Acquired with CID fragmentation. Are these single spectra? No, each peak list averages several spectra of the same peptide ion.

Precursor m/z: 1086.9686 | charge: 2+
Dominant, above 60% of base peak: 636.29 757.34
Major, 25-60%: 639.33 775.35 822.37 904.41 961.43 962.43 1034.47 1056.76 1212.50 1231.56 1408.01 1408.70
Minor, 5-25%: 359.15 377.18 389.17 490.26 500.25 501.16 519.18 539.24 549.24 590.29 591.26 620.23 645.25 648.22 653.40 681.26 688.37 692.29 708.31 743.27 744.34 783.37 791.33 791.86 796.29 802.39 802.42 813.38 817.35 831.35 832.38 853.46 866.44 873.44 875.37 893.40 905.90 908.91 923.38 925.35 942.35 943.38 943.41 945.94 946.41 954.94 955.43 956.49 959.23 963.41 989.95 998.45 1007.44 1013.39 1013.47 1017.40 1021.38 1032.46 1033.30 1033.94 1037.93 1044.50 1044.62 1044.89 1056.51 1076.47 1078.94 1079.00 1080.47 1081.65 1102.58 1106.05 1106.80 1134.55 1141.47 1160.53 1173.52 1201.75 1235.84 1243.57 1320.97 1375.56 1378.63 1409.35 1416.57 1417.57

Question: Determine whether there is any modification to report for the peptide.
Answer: Yes. Present: carbamidomethylation on C5 and carbamidomethylation on C15.

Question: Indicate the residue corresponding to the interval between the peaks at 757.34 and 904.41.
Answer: The difference is 147.07, which corresponds to phenylalanine (F), residue mass 147.07.

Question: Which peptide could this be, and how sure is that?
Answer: ASEAC(cam)EFFAQAGFPC(cam)PPMR [0.99]

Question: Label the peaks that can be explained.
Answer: 500.25 -> y4, 757.34 -> y6, 904.41 -> y7, 961.43 -> y8, 1032.46 -> y9, 1160.53 -> y10, 1231.56 -> y11, 1378.63 -> y12, 943.41 -> y16(2+), 359.15 -> b4, 519.18 -> b5, 648.22 -> b6, 942.35 -> b8, 1013.39 -> b9, 1141.47 -> b10, 1212.50 -> b11, 1416.57 -> b13, 501.16 -> b5-H2O, 620.23 -> a6, 1417.57 -> b13 isotope